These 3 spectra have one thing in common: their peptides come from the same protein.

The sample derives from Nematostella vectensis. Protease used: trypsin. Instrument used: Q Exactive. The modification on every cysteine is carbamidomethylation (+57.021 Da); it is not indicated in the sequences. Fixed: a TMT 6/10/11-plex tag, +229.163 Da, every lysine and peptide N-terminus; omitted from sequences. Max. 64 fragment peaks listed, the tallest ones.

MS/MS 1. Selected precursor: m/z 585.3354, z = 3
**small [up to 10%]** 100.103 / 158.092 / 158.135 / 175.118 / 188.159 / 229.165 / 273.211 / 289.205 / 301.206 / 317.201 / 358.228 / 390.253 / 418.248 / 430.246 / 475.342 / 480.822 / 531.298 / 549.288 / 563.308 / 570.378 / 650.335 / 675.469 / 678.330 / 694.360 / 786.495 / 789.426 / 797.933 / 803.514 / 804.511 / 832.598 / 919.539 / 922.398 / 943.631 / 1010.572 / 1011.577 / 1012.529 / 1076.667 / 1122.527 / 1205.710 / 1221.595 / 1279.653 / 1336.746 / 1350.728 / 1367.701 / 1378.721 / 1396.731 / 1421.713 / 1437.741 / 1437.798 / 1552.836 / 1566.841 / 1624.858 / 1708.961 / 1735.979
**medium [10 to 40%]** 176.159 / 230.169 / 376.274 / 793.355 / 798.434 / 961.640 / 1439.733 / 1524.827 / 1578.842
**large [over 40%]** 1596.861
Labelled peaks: whole tag 230.169; a1 289.205; b1 317.201; y1 376.274; a2 390.253; b2 418.248; y2 475.342; b3 549.288; a4 650.335; b4 678.330; b5 793.355; y3 832.598; b6 922.398; y4-18 943.631; y4 961.640; y5 1076.667; y6 1205.710; b7 1279.653; y7 1336.746; a8 1350.728; b8 1378.721; y8 1437.798
Sequences that fit: {"STMEDEKVK": "firm"}

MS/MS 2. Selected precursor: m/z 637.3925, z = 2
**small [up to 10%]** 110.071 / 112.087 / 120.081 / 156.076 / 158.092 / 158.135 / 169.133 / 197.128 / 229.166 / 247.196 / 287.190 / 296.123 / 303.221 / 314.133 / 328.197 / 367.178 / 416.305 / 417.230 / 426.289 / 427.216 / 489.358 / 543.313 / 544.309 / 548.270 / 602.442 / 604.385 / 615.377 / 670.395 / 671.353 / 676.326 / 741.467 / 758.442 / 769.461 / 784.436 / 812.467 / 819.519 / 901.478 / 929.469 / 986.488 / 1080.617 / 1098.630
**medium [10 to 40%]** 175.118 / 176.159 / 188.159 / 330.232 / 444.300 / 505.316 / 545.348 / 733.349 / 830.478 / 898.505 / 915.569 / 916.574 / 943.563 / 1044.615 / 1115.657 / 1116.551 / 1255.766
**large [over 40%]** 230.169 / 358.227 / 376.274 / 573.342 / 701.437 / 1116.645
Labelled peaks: whole tag 230.169; a1 303.221; y1 376.274; a2 416.305; b2-18 426.289; b2 444.300; y2 505.316; a3 545.348; b3 573.342; y3 604.385; b4 670.395; y4 701.437; a5 741.467; b5 769.461; y5-18 812.467; y5 830.478; b6 898.505; y6 943.563
Sequences that fit: {"TLEPVEK": "firm"}

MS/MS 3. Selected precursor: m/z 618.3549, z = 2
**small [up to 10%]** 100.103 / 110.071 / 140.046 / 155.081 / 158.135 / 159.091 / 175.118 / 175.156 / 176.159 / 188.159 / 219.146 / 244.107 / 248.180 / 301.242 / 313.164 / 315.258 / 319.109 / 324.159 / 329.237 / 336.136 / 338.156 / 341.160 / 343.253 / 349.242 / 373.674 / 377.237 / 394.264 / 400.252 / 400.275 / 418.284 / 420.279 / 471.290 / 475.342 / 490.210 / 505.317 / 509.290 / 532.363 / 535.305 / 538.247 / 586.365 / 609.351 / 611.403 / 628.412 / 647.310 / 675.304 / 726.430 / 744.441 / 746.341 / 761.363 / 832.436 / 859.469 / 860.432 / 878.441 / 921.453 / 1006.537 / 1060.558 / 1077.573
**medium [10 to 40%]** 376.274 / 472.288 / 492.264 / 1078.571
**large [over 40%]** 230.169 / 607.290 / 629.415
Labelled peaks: int(PG) 155.081; whole tag 230.169; a1 349.242; y1 376.274; b1 377.237; y2 475.342; b2 492.264; y3 532.363; b3 607.290; precursor-18^2+ 609.351; y4-18 611.403; y4 629.415; y5-18 726.430; y5 744.441; b5 761.363; a6 832.436; y6 859.469; b6 860.432
Sequences that fit: {"FDDPGVK": "firm"}

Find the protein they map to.
Heat shock protein 70 (NEMVEDRAFT_v1g195315, A7T144).

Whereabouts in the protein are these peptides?
FDDPGVK (78-84), TLEPVEK (313-319), STMEDEKVK (552-560).

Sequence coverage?
That is 23 of 653 residues, so 4%.